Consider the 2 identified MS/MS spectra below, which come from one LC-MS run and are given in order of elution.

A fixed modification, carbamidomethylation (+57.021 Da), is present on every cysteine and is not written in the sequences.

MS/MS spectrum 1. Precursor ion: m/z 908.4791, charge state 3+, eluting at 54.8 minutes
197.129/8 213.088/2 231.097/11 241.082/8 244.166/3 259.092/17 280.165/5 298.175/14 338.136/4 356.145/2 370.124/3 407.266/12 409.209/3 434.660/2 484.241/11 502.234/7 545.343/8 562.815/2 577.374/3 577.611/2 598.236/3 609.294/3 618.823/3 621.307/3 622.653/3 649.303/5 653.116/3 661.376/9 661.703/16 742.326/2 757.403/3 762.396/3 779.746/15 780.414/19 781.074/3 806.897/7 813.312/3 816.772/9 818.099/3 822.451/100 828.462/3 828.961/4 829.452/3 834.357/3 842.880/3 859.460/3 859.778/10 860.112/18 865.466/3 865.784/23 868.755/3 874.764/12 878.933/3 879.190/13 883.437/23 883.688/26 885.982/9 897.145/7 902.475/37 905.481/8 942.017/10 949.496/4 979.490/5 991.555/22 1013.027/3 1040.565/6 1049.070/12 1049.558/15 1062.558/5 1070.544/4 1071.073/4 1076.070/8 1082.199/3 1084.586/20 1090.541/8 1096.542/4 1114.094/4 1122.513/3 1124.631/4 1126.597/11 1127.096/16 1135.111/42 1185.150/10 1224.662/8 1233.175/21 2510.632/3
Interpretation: EEPVTADVINPMALRQREELREK, 90%
Organism: Homo sapiens
Interpreted peaks:
ion	m/z
a2	231.097
b2-H2O	241.082
b2	259.092
int PVT-H2O	280.165
int PVT	298.175
b3-H2O	338.136
b3	356.145
int PVTAD	484.241
y4	545.343
b6-H2O	609.294
b7	742.326
y21^3+	822.451
y13^2+	828.462
y13^2+ isotope	828.961
y22^3+	865.466
parent-H2O^3+	902.475
y15^2+	942.017
y16^2+	991.555
y17-NH3^2+	1040.565
y17^2+	1049.070
y18-NH3^2+	1076.070
y18^2+	1084.586
y19-NH3^2+	1126.597
y19-NH3^2+ isotope	1127.096
y19^2+	1135.111
y21-NH3^2+	1224.662
y21^2+	1233.175

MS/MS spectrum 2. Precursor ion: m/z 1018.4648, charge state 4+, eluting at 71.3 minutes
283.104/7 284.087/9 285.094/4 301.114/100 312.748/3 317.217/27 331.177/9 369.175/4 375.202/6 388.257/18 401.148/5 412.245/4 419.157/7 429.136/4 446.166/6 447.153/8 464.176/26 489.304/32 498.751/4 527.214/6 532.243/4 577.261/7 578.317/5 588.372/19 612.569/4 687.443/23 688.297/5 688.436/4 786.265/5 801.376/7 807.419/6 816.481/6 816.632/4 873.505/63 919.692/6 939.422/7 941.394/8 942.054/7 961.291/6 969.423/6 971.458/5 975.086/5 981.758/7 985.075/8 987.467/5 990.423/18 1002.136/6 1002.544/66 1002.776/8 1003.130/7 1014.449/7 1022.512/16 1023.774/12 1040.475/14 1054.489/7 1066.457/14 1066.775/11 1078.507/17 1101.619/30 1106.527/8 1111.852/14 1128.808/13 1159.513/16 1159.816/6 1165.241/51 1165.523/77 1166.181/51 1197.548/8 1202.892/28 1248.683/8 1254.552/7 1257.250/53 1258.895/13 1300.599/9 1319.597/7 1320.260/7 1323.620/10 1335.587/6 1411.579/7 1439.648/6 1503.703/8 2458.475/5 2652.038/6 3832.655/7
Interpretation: NGEYLCTLDYQRMYGTRCHGCGEFVEGEVVTALGK with an M+1 precursor, 90%
Organism: Homo sapiens
Interpreted peaks:
ion	m/z
b3-H2O	283.104
b3-NH3	284.087
b3	301.114
y3	317.217
y4	388.257
b4-H2O	446.166
b4-NH3	447.153
b4	464.176
y5	489.304
b5	577.261
y6	588.372
y7	687.443
y8	816.481
y9	873.505
b23^3+	941.394
b24^3+	990.423
y26^3+	1002.136
y10	1002.544
y27^3+	1040.475
b9	1066.457
y11	1101.619
y29^3+	1111.852
y31^3+	1202.892
y12	1248.683
y32^3+	1257.250
b23^2+	1411.579

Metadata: Taxon: Homo sapiens. Experimental condition: strain: U2OS; treatment: hydroxyurea; time: 2 h; extract: His10-SUMO-2 conjugate purification (denaturing). Proteolytic enzyme: trypsin. Fragmentation type: HCD.